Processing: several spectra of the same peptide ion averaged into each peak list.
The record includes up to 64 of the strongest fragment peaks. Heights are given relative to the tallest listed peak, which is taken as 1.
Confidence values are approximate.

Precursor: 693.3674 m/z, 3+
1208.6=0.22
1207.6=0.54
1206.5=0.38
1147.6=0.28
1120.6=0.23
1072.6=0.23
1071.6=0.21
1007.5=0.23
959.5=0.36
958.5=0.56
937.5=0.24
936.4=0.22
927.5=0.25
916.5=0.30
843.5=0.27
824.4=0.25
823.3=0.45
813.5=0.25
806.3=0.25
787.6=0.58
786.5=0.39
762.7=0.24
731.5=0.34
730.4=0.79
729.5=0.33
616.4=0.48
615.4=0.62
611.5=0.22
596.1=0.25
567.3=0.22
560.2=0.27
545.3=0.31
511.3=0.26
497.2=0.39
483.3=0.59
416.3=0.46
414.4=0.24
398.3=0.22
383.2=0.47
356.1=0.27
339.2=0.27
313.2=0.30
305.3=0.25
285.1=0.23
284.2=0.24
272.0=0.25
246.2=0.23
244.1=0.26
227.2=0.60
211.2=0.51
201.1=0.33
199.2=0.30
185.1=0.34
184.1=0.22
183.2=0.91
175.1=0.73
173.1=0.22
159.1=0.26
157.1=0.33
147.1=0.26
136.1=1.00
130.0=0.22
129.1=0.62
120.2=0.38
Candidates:
- IGPNEPSQLAIDLNAQ(deam)GLAR - 90%
- IGPNEPSQLAIDLN(deam)AQGLAR - 10%
Mods: deamidation on Q16; Calculated mass: 2077.0804 Da; Intensity explained: 31%; Bond coverage: 12 of 19; Protein match: Fructose-bisphosphate aldolase, cytoplasmic isozyme (P08440); Residues: 149-168; Organism: Zea mays
Peak identities, taking the likeliest candidate: 175.1 [y1], 246.2 [y2], 416.3 [y4], 545.3 [y5], 616.4 [y6], 730.4 [y7], 843.5 [y8], 958.5 [y9], 1071.6 [y10], 511.3 [b5], 823.3 [b8], 936.4 [b9], 1007.5 [b10], 1120.6 [b11], 157.1 [y1-H2O], 398.3 [y4-H2O], 806.3 [b8-NH3], 731.5 [y7+i], 824.4 [b8+i], 959.5 [y9+i]

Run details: Sample organism: Zea mays. Fragmentation mode: HCD. The fragment scans are low resolution (about ±0.5 m/z).